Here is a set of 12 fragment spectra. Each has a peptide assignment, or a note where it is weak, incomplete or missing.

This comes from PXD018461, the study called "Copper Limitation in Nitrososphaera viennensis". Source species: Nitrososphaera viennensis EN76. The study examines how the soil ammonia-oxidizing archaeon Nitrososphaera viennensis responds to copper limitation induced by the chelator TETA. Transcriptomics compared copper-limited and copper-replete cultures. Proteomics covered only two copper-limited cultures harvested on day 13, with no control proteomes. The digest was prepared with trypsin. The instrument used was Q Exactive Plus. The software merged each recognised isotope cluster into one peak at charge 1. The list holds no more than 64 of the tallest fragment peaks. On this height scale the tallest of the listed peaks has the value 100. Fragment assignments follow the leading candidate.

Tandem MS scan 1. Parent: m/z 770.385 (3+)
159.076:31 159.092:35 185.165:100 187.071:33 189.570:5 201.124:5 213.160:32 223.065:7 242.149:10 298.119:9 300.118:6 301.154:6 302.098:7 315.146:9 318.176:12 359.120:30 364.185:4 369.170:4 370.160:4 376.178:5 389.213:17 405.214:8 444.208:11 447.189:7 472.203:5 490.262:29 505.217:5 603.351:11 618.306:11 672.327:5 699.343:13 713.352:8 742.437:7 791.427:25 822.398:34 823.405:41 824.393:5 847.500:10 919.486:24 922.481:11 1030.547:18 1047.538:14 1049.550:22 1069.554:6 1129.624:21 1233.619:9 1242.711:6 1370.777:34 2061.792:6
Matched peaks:
  159.092 immonium W
  187.071 b2
  159.076 a2
  359.120 b4
  490.262 y5
  791.427 y8
  919.486 y9
  389.213 y4
  1047.538 y10
  318.176 y3
  603.351 y6
  444.208 a5
  1233.619 y11
  405.214 int. YLQ
  302.098 b3
  301.154 y3-NH3
  472.203 b5
  672.327 b7
  364.185 int. TVY
Proposed peptides:
* DADGITVYLQWQQSTLTANGK | confident

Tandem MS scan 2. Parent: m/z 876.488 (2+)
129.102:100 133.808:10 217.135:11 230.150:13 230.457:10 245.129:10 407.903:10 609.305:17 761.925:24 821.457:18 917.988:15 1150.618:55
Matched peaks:
  1150.618 y10
  761.925 y13++
  821.457 y7
  609.305 y5
  230.150 b2
  217.135 int. PF-CO
  245.129 int. PF
Proposed peptides:
* TKPFKTEVLVSPSYR | fairly confident

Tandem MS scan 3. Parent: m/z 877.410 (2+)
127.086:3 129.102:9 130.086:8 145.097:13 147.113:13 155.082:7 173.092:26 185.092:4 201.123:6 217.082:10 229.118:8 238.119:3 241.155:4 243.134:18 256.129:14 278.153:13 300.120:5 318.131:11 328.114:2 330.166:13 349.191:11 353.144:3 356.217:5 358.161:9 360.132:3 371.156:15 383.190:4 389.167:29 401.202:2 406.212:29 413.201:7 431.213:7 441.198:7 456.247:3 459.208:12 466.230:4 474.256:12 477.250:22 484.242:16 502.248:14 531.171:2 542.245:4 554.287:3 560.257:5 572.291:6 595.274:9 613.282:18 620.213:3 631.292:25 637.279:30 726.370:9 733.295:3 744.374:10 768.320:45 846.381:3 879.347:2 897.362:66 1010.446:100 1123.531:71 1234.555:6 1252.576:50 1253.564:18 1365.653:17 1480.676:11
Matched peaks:
  1010.446 y9
  1123.531 y10
  897.362 y8
  1252.576 y11
  768.320 y7
  637.279 y6
  389.167 b4
  406.212 y4
  173.092 b2
  631.292 b6
  477.250 y5
  613.282 b6-H2O
  243.134 int. LE
  1365.653 y12
  484.242 b5-H2O
  371.156 b4-H2O
  502.248 b5
  256.129 b3-H2O
  278.153 y2
  147.113 y1
  145.097 a2
  330.166 int. TDL
  474.256 a5
  459.208 int. TDLE
  1480.676 y13
  318.131 int. TTD
  349.191 y3
  744.374 b7
  217.082 int. TD
  129.102 y1-H2O
  358.161 int. DLE
  726.370 b7-H2O
  229.118 int. DL
  130.086 y1-NH3
  155.082 b2-H2O
  431.213 int. TTDL
  201.123 int. DL-CO
  1234.555 y11-H2O
  300.120 int. TTD-H2O
  356.217 int. LEI
  360.132 int. C[+57.0215]AGA
  879.347 y8-H2O
Proposed peptides:
* ATTDLEILEMC[+57.0215]AGAMK | confident

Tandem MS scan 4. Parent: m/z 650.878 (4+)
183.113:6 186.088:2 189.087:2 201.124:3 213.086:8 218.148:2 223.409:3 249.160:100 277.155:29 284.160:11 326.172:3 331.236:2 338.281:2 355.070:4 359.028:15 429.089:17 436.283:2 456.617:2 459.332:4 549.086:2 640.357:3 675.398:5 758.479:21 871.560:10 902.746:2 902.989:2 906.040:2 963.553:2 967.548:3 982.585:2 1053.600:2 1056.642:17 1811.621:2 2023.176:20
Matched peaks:
  249.160 a2
  277.155 b2
  758.479 y7
  2023.176 y19
  1056.642 y10
  871.560 y8
  213.086 int. PD
  459.332 y4
  326.172 int. PDI
  201.124 y2-NH3
  1053.600 y20-H2O++
  436.283 y8++
  218.148 y2
  906.040 y17++
  331.236 y3
  186.088 int. GQ
  963.553 y18++
  982.585 y9-NH3
  189.087 int. ST
Proposed peptides:
* YILSTPDISVKDLVGQIDAIKIAK | fairly confident

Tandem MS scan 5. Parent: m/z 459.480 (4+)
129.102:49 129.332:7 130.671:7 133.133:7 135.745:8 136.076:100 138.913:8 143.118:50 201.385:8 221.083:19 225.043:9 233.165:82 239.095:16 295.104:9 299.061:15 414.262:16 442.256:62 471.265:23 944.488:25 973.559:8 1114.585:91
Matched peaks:
  136.076 immonium Y
  442.256 b3
  414.262 a3
Proposed peptides:
* RWVYQQYDHEVGVR | tentative

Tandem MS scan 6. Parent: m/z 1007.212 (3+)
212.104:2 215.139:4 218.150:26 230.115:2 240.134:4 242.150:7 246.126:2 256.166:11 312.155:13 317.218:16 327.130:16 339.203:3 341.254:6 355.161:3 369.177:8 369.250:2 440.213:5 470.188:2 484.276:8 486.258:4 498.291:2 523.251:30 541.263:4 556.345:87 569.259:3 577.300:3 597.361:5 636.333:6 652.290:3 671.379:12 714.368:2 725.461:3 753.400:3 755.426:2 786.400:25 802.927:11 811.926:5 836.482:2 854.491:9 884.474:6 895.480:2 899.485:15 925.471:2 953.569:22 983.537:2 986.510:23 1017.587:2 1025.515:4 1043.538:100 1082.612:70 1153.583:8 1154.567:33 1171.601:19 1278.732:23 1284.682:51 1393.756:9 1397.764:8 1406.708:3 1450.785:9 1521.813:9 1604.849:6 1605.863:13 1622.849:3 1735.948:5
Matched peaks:
  1043.538 y11
  556.345 y6
  1082.612 b10
  1284.682 y13
  1154.567 y12-NH3
  218.150 y2
  786.400 y8
  986.510 y10
  1278.732 b12
  953.569 b9
  1171.601 y12
  317.218 y3
  899.485 y9
  312.155 int. PVD
  671.379 y7
  256.166 b3
  802.927 b16-H2O++
  1521.813 b15
  1393.756 b13
  854.491 b8
  1450.785 b14
  484.276 b5
  1397.764 y14
  1153.583 y12-H2O
  369.177 int. PVDG
  242.150 int. LQ
  341.254 a4
  1604.849 b16-H2O
  597.361 b6
  1735.948 b17
  440.213 int. PVDGA
  486.258 int. DLKE
  240.134 int. PAA
  215.139 int. TI
  541.263 int. PVDGAT
  355.161 int. DPAA
  339.203 int. PAAV
  577.300 y12-H2O++
  725.461 b7
  1622.849 b16
  369.250 b4
  212.104 int. GAT-H2O
  836.482 b8-H2O
  230.115 int. GAT
Proposed peptides:
* VVGIDLKEVEPVDGATILQGSIDDPAAVAK | confident

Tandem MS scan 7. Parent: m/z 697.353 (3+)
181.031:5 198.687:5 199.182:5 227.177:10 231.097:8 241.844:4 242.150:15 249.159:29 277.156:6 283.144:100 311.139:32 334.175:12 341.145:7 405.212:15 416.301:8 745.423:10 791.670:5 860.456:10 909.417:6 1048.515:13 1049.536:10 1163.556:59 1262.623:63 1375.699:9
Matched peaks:
  283.144 a2
  1262.623 y11
  1163.556 y10
  311.139 b2
  249.159 int. IY-CO
  242.150 int. AGI
  405.212 int. YAGI
  1048.515 y9
  334.175 int. GIY
  745.423 y6
  860.456 y7
  1375.699 y12
  416.301 y3
  277.156 int. IY
Proposed peptides:
* FYAGIYIVDSTDEAEIRK | fairly confident

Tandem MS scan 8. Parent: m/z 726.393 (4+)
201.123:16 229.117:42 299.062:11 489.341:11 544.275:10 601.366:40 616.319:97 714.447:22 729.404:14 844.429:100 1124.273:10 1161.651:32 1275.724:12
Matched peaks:
  844.429 b7
  616.319 b5
  229.117 int. ID
  601.366 y5-NH3
  1161.651 y11
  201.123 int. LS
  729.404 b6
  489.341 y4
Proposed peptides:
* RNPTFIDLSDLVEQISNTGLAETLKK | tentative

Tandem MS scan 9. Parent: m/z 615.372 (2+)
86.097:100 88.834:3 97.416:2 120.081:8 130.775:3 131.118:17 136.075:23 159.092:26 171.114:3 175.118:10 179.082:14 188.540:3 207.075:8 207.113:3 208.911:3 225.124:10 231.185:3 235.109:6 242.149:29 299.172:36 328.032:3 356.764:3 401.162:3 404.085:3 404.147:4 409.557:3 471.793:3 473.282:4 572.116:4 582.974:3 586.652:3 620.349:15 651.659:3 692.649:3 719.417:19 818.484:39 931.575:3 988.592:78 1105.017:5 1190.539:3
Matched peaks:
  86.097 immonium L/I
  988.592 y10
  818.484 y8
  299.172 b3
  242.149 b2
  719.417 y7
  620.349 y6
  175.118 y1
  225.124 b2-NH3
  120.081 immonium F
  473.282 y5
  931.575 y9
  171.114 int. GL
Proposed peptides:
* IQGLVVFVAGAR | confident

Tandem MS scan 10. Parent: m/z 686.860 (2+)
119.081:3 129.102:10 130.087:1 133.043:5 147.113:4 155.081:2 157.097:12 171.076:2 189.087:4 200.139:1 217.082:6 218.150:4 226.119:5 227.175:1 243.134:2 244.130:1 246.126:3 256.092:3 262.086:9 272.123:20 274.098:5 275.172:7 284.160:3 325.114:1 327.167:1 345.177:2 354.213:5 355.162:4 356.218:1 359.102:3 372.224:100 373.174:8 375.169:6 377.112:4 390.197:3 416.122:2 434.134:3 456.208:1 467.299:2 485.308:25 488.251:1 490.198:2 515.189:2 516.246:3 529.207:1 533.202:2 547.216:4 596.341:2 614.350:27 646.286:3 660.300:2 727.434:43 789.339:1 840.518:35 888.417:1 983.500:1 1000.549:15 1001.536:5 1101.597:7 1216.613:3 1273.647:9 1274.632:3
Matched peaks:
  372.224 y4
  727.434 y7
  840.518 y8
  614.350 y6
  485.308 y5
  272.123 b3
  1000.549 y9
  157.097 b2
  129.102 a2
  1273.647 y12
  262.086 int. TC[+57.0215]
  373.174 b4
  1101.597 y10
  275.172 y3
  375.169 int. TC[+57.0215]L
  217.082 int. DT
  133.043 immonium C(cam)
  226.119 int. PGA
  354.213 y4-H2O
  147.113 y1
  189.087 int. DT-CO
  355.162 b4-H2O
  218.150 y2
  377.112 int. DTC[+57.0215]
  516.246 int. C[+57.0215]LLE
  1216.613 y11
  359.102 int. DTC[+57.0215]-H2O
  646.286 b6
  434.134 int. GDTC[+57.0215]
  155.081 int. PG
  243.134 int. LE
  596.341 y6-H2O
  533.202 b5
  345.177 a4
  490.198 int. DTC[+57.0215]L
  515.189 b5-H2O
  488.251 int. TC[+57.0215]LL
  356.218 int. LLE
  200.139 y2-H2O
  130.087 y1-NH3
  227.175 int. LL
  244.130 a3
  888.417 b8
Proposed peptides:
* VGDTC[+57.0215]LLELPGAK | confident

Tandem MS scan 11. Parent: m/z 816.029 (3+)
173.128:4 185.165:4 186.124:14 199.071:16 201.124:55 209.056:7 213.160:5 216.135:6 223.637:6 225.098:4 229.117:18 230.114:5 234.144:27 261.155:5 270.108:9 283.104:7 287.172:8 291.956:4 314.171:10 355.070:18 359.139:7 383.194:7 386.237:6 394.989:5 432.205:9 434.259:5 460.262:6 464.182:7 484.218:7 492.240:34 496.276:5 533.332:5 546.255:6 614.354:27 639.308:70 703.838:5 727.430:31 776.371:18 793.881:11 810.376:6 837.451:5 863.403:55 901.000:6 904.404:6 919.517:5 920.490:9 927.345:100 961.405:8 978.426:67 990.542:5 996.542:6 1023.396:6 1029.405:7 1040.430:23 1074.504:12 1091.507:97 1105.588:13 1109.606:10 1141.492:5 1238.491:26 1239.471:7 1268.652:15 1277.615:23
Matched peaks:
  927.345 b9
  1091.507 y10
  639.308 y6
  978.426 y9
  863.403 y8
  201.124 int. DI-CO
  492.240 y5
  1238.491 b12-H2O
  1040.430 b10
  1277.615 y12
  776.371 y7
  229.117 int. DI
  186.124 int. KG
  1074.504 y10-NH3
  432.205 y8++
  961.405 y9-NH3
  283.104 b3
  464.182 b9++
  1239.471 b12-NH3
  209.056 b2-NH3
  546.255 y10++
  904.404 b17++
  1023.396 b10-NH3
  261.155 y2
  1141.492 b22-H2O++
  213.160 int. VL
  703.838 y13++
  225.098 int. SH
  185.165 int. VL-CO
Proposed peptides:
* [-17.0265]-QNGDNKGDDIESVLDSHFGSSNK | confident

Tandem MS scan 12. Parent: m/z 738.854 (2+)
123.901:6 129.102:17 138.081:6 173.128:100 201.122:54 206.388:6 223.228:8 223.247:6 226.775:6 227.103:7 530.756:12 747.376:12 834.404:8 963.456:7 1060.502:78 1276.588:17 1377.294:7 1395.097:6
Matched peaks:
  173.128 a2
  1060.502 y9
  201.122 b2
  1276.588 y11
  747.376 y6
  530.756 y9++
  834.404 y7
  963.456 y8
  227.103 int. PE
Proposed peptides:
* TVTDPESGEIIC[+57.0215]R | fairly confident